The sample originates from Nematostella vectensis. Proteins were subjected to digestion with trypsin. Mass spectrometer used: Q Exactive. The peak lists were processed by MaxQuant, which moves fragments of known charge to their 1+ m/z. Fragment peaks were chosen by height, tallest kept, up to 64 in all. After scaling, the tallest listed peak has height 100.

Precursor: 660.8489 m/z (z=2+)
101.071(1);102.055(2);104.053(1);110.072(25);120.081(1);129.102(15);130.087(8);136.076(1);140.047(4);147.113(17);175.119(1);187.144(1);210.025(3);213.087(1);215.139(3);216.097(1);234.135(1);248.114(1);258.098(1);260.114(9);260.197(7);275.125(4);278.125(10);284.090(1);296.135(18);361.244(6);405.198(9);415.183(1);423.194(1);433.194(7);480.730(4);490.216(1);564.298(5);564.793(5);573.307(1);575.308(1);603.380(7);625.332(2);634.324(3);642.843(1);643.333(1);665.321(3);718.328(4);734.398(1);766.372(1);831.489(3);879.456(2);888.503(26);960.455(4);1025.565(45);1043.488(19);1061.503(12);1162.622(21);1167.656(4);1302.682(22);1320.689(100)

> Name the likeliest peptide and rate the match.
ASHHGIDLETIK
Probability: 0.99

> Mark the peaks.
102.055 → Imm-E
110.072 → Imm-H
129.102 → y1-H2O
130.087 → y1-NH3
147.113 → y1
187.144 → internal-TI-CO
215.139 → internal-TI
260.197 → y2
275.125 → internal-HH
278.125 → b3-H2O
296.135 → b3
361.244 → y3
405.198 → a4
415.183 → b4-H2O
433.194 → b4
480.730 → b9 2+
490.216 → b5
573.307 → y10-NH3 2+
625.332 → y11 2+
718.328 → b7
831.489 → y7
888.503 → y8
960.455 → b9
1025.565 → y9
1043.488 → b10-H2O
1061.503 → b10
1162.622 → y10
1320.689 → precursor

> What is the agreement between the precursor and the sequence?
m/z calculated: 660.8490. Resulting error: -0.1 ppm.

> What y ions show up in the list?
y1, y2, y3, y7, y8, y9, y10 and y11.